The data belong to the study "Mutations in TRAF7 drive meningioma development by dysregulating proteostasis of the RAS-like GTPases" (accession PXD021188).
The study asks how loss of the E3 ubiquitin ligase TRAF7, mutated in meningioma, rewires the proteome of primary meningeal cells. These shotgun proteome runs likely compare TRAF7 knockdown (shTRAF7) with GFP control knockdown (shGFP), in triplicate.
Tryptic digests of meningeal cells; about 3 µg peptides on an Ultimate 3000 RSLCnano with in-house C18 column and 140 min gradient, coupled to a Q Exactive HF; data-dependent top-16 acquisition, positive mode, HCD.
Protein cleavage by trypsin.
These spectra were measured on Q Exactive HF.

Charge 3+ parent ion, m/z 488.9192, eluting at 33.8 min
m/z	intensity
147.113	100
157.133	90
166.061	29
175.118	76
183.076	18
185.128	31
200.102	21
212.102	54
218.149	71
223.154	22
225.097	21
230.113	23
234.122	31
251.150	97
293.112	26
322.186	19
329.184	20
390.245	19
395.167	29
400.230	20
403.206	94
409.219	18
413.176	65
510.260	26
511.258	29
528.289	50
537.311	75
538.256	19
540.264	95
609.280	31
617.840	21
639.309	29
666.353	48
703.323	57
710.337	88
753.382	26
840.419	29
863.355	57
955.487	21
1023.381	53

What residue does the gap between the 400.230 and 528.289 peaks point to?
A gap of 128.059 fits glutamine (Q), residue mass 128.059.

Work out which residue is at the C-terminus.
Lysine (K)

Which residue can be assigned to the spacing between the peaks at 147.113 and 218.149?
The residue mass of alanine (A) is 71.037, which matches the gap of 71.036.

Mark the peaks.
147.113 y1, 218.149 y2, 329.184 y3-H2O, 400.230 b3, 510.260 y4, 511.258 b4-NH3, 528.289 b4, 710.337 y6, 955.487 b8

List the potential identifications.
KRDQVQAEYEAK
Confidence in the match: 99%
Probably co-isolated: HSSTPNSSEFSRK, 3+, precursor 488.57. Ions: 225.097 b2, 390.245 y3, 413.176 b4, 537.311 y4, 666.353 y5, 840.419 y7